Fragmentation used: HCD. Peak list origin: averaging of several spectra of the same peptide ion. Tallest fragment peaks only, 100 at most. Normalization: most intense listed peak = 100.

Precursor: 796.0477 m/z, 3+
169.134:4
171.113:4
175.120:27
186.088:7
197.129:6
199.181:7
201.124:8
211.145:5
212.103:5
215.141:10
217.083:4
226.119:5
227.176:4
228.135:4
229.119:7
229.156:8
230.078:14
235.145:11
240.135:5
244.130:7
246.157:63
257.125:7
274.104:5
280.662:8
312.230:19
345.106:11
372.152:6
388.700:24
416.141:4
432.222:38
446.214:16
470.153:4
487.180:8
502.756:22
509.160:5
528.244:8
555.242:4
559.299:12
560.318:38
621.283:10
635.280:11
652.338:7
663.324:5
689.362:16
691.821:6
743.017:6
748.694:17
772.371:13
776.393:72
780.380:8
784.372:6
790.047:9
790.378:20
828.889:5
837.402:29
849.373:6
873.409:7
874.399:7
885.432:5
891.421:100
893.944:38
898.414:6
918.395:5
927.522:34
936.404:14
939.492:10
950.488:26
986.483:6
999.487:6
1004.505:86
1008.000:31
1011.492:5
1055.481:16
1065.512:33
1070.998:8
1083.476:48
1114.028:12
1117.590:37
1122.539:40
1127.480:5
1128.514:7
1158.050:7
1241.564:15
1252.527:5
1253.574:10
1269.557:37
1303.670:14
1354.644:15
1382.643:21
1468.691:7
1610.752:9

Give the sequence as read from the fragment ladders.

The precursor is at m/z 796.0477, its charge is 3+, and its neutral mass is 2385.121 Da.

y ions in order from the C-terminus, measured from water plus a proton (19.018):
y1 175.120: +156.102 = R
y2 246.157: +71.037 = A
y 432.222: +186.065 = tentatively W, or A + D, or E + G, order unknown
y 560.318: +128.096 = K
y 689.362: +129.044 = E
y 776.393: +87.031 = S
y 891.421: +115.028 = D
y 1004.505: +113.084 = L/I
y 1117.590: +113.085 = L/I
y 1303.670: +186.080 = W
Subtract the last y ion from the whole peptide (MH+): 1082.46 = a gap, left open

Start at 1.007 (a proton) and follow the b series from the N-terminus:
b 257.125: +256.118 = a gap consistent with Q + Q
b 372.152: +115.027 = D
b 509.160: +137.008 = D(+21.98)
b 849.373: +340.213 = a gap, left open
b 936.404: +87.031 = S
b 1083.476: +147.072 = F
b 1269.557: +186.081 = W
b 1382.643: +113.086 = L/I
b 1610.752: +228.109 = tentatively D + L/I, or E + V, or M + P, order unknown

Reading, N- to C-terminus: <gap 256.118>DD[+21.9819]<gap 340.213>SFWLLDSEK<gap 186.065>AR (unresolved stretches are given as masses). L is written for L/I.

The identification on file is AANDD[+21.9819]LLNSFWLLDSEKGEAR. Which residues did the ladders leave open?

256.118: AAN, 256.117 by calculation
340.213: LLN, 340.211 by calculation
186.065: GE, 186.064 by calculation
Calculated mass 2385.121 Da; observed 2385.121 Da.

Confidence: confident
Annotation:
mz,ion
175.120,y1
246.157,y2
432.222,y4
560.318,y5
280.662,y5²⁺
689.362,y6
776.393,y7
388.700,y7²⁺
891.421,y8
446.214,y8²⁺
1004.505,y9
502.756,y9²⁺
1117.590,y10
559.299,y10²⁺
1303.670,y11
652.338,y11²⁺
939.492,y16²⁺
1008.000,y17²⁺
1065.512,y18²⁺
1122.539,y19²⁺
748.694,y19³⁺
1158.050,y20²⁺
772.371,y20³⁺
257.125,b3
372.152,b4
509.160,b5
849.373,b8
936.404,b9
1083.476,b10
1269.557,b11
1382.643,b12
1610.752,b14
1070.998,b19²⁺
873.409,y8-H2O
874.399,y8-NH3
999.487,y17-NH3²⁺
1114.028,y19-NH3²⁺
918.395,b9-H2O
1252.527,b11-NH3
1055.481,a10
1241.564,a11
1354.644,a12
790.047,prec-H2O³⁺
790.378,prec-NH3³⁺
186.088,internal AN
199.181,internal LL-CO
201.124,internal LD-CO
217.083,internal SE
227.176,internal LL
228.135,internal LN
229.119,internal LD
230.078,internal ND